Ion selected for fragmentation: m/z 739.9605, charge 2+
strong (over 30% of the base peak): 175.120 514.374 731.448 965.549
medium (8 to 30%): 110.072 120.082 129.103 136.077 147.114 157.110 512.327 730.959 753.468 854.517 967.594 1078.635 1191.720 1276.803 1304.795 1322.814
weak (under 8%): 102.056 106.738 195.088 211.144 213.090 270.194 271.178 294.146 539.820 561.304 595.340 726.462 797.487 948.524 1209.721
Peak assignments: 175.12 y1 +R, 514.37 y4 +III, 726.46 y6 +PD, 797.49 y7 +A, 854.52 y8 +G, 967.59 y9 +L, 1209.72 y11 +IE, 1322.81 y12 +L, 270.19 b2 +RL, 512.33 b4 +IE, 753.47 b7 +LGA, 965.55 b9 +PD, 1078.64 b10 +I, 539.82 b10++, 1191.72 b11 +I, 1304.80 b12 +I, 157.11 y1-H2O, 271.18 y2-NH3, 948.52 b9-NH3, 1276.80 a12, 730.96 p-H2O++, 731.45 p-NH3++, 213.09 int. PD, 102.06 immonium E
ID: RLIELGAPDIIIR (confidence 0.99)
Modified residues: none; Monoisotopic mass: 1477.8980 Da; Share of listed intensity explained: 84%; Bond coverage: 10 of 12; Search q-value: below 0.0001; Order taken from the database: I3-E4, P8-D9

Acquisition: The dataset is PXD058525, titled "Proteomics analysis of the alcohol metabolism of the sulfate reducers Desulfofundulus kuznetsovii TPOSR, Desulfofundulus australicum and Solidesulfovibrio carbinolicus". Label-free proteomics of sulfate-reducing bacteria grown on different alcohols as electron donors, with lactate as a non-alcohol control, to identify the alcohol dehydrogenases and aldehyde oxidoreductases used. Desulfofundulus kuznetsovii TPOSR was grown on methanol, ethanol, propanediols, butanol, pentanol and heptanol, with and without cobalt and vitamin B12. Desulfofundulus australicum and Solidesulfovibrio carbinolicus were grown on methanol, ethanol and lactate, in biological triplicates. Experimental condition: material: cells; genotype: wild type; treatment: electron donor: ethanol; dose: 20 mM; medium: sulfate basal medium with cobalt and vitamin B12; time: mid-exponential phase. Digest: trypsin. Acquisition details: instrument Orbitrap Exploris 480, fragmentation HCD.